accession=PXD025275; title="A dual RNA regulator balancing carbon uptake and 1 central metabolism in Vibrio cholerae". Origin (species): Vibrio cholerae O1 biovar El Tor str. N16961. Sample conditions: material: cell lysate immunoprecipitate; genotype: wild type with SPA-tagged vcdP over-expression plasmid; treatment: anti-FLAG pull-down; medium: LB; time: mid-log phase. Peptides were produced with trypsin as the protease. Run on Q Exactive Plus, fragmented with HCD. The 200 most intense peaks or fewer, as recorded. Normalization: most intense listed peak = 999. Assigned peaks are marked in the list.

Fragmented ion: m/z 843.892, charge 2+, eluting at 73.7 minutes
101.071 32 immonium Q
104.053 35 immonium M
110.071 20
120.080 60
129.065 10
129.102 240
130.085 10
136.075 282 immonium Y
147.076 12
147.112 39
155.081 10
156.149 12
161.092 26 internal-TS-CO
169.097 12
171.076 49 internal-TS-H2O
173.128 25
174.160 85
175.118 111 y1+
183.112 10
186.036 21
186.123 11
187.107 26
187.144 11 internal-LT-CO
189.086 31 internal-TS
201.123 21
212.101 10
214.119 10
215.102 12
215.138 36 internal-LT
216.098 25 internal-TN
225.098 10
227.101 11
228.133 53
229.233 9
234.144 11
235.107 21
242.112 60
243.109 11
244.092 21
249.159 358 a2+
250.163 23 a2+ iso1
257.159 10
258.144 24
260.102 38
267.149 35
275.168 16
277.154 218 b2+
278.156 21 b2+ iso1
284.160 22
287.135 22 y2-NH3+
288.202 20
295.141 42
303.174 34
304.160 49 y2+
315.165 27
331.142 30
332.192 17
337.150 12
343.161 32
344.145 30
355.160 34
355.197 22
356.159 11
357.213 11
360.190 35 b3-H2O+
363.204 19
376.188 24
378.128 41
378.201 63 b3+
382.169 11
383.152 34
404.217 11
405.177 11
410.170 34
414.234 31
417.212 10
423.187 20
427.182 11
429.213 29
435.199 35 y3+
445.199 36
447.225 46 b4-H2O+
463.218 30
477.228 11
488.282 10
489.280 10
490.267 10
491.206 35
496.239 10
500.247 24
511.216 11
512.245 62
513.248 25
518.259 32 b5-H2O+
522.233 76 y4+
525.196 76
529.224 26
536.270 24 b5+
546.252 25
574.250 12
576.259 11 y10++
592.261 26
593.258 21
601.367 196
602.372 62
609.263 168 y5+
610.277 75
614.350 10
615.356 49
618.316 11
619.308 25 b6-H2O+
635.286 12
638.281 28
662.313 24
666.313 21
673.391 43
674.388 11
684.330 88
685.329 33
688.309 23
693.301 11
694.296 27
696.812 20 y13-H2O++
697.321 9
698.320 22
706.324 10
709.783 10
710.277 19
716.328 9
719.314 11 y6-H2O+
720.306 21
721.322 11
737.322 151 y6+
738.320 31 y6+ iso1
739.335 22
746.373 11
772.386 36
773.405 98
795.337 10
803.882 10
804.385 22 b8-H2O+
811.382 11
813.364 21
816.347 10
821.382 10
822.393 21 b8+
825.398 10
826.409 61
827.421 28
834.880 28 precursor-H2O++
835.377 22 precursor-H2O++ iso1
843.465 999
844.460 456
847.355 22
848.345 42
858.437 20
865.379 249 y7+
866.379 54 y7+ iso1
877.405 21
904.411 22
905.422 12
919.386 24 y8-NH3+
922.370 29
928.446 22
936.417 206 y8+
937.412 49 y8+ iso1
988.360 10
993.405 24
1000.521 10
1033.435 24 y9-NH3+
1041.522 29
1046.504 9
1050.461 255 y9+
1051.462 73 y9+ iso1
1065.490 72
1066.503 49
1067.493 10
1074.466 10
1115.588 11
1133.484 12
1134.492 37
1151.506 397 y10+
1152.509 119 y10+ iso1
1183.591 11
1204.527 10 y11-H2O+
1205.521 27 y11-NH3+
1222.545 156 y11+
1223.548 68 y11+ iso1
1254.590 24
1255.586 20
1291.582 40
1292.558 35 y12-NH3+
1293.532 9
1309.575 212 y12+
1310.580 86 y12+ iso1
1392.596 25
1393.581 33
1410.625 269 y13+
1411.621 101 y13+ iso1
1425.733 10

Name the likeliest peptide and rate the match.
YLTSATNAQQSSMER [0.99]

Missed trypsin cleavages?
No site was missed.

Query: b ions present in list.
b2, b3, b5 and b8.

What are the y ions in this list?
y1, y2, y3, y4, y5, y6, y7, y8, y9, y10, y11, y12 and y13.